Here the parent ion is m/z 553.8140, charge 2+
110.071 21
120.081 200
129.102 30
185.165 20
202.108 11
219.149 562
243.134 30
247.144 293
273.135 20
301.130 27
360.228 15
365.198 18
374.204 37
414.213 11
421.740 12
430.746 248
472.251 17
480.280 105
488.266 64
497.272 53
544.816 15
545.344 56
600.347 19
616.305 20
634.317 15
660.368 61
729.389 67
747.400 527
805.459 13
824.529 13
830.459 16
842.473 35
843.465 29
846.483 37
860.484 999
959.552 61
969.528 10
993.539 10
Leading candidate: FVISDRKEL
Match confidence: high, 99%
Lower-ranked matches: none close
Mods: none; Error: +0.3 ppm; Source protein: Coactosin-like protein (COTL1, Q14019); Species: Homo sapiens; Neutral mass: 1105.613 Da; Order not fixed by the main ion series: R6-K7
Ion assignments: 545.34: y4, 660.37: y5 +D, 747.40: y6 +S, 374.20: y6++, 860.48: y7 +I, 430.75: y7++, 959.55: y8 +V, 480.28: y8++, 247.14: b2 +FV, 360.23: b3 +I, 846.48: b7, 488.27: b8++ +E, 243.13: y2-H2O, 729.39: y6-H2O, 365.20: y6-H2O++, 842.47: y7-H2O, 843.47: y7-NH3, 421.74: y7-H2O++, 219.15: a2, 472.25: internal ISDR, 120.08: immonium F

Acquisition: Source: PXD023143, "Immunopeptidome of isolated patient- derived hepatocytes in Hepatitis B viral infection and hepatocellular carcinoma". Origin (species): Homo sapiens. Recorded for this sample: extract: HLA-I bound peptides (immunoprecipitation). Take into account that no protease digestion was applied to these peptides. Acquisition details: instrument Orbitrap Fusion Lumos, fragmentation HCD.